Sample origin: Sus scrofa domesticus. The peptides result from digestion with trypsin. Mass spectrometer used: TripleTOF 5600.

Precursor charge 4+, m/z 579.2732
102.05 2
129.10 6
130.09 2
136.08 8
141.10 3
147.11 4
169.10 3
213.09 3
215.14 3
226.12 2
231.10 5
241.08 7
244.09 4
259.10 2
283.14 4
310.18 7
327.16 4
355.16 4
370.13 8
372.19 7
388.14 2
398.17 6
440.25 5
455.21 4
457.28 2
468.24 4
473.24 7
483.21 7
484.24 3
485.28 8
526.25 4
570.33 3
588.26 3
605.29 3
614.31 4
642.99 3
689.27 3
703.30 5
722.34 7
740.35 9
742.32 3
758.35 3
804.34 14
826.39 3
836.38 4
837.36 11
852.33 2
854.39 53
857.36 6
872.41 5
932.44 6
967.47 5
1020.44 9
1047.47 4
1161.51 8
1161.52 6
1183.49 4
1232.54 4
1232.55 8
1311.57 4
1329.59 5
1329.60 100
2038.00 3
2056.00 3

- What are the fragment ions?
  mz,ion
147.11,y1
310.18,y2
473.24,y3
588.26,y4
703.30,y5
804.34,y6
932.44,y7
1047.47,y8
1161.51,y9
1232.55,y10
1329.59,y11
605.29,y15^3
642.99,y16^3
2056.00,y17
259.10,b2
388.14,b3
758.35,b6
872.41,b7
130.09,y1-NH3
1311.57,y11-H2O
2038.00,y17-H2O
241.08,b2-H2O
370.13,b3-H2O
483.21,b4-H2O
740.35,b6-H2O
854.39,b7-H2O
967.47,b8-H2O
484.24,b8-H2O^2
231.10,a2
244.09,int. EN
283.14,int. PAN
372.19,int. KEN
398.17,int. PAND
136.08,imm. Y

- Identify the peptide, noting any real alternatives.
  * EEEIKENIPANDKTDDYYK (confidence 0.99)

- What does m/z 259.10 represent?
  The identity of the m/z 259.10 peak is b2: the first 2 residues (EE), charge 1+.

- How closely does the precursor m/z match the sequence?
  Calculation gives m/z 579.2735, hence an error of -0.5 ppm.

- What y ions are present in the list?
  y1, y2, y3, y4, y5, y6, y7, y8, y9, y10, y11, y15, y16 and y17.

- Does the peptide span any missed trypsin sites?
  Missed cleavage count: 2; located after K5 and K13.